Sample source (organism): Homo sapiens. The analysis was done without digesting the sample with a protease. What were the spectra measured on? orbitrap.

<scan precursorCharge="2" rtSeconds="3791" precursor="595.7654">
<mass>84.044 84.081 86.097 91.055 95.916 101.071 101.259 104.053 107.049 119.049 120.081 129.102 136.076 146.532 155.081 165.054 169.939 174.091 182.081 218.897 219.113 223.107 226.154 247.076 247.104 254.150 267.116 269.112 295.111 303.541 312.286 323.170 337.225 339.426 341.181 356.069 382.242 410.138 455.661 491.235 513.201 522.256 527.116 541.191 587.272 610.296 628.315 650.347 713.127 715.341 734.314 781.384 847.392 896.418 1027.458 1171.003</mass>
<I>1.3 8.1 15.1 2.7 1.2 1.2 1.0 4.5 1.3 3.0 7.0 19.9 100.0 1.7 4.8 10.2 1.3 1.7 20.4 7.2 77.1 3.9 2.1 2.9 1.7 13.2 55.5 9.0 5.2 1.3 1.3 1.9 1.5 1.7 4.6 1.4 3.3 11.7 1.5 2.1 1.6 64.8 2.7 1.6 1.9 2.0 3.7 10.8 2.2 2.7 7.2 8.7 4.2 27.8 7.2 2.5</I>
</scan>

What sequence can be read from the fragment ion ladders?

Precursor neutral mass is 1189.516 Da (m/z 595.7654, charge state 2+).

Here is the y series, read from the C-terminus and starting from water plus a proton (19.018):
y1 182.081: +163.063 = Y
y2 269.112: +87.031 = S
y? 522.256: +253.144 = maybe P + R; order not shown
y? 650.347: +128.091 = K
y? 781.384: +131.037 = M
y? 896.418: +115.034 = D
y? 1027.458: +131.040 = M
The last y ion falls 163.07 short of MH+, which corresponds to Y

b series, read from the N-terminus, starting from a proton (1.007):
b2 295.111: +294.104 = maybe F + M(+15.99), or M + Y; order not shown
b3 410.138: +115.027 = D

Together the steps give YMDMK<253.144>SY, with each open stretch written as its mass.

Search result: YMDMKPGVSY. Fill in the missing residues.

PGV weighs 253.143, for the gap of 253.144.
Whole peptide: calculated 1189.515 Da, measured 1189.516.

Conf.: high
Assigned peaks: 182.08: y_1 | 269.11: y_2 | 522.26: y_5 | 650.35: y_6 | 781.38: y_7 | 896.42: y_8 | 1027.46: y_9 | 295.11: b_2 | 410.14: b_3 | 267.12: a_2 | 155.08: PG internal | 226.15: KP internal | 247.08: MD internal | 254.15: PGV internal | 341.18: PGVS internal | 382.24: KPGV internal | 84.08: imm(K-NH3) | 104.05: imm(M) | 136.08: imm(Y)